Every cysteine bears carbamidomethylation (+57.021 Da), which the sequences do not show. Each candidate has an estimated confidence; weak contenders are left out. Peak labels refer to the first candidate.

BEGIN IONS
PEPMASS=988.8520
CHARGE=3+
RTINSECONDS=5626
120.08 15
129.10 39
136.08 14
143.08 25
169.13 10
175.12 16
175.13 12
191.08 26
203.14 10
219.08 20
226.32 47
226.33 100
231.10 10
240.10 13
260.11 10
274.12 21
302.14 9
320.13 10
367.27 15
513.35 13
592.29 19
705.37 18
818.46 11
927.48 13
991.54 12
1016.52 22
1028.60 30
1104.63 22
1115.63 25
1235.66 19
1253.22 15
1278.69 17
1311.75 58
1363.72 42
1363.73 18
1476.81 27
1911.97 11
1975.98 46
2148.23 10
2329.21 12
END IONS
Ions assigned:
203.14	y2
274.12	b2
991.54	b8
1016.52	y9
1104.63	b9
1235.66	b10
1363.72	b11
1476.81	b12
Best match: ICKPLHELIMQLLEETPEEKQTTIA (confidence 0.90)
Formula: C130H218N32O42S2
Calculated monoisotopic mass: 2963.5348 Da
Precursor mass error: -0.2 ppm
Share of listed intensity explained: 20%
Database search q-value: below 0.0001
Source protein: Platelet-activating factor acetylhydrolase IB subunit alpha2 (Pafah1b2, O35264)
Protein's organism: Rattus norvegicus
Observed mass: 2963.534 Da
Residues the ladder does not order: I1-C2, K3-L8, L13-T16, P17-T23, I24-A25

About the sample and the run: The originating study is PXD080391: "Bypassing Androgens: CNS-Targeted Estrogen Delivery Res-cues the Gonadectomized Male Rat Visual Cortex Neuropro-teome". The biological material was derived from Rattus norvegicus. Sample details: strain: Brown Norway; material: visual cortex; treatment: orchiectomy. The peptides come from proteins digested with trypsin. Source instrument: Orbitrap Exploris 480.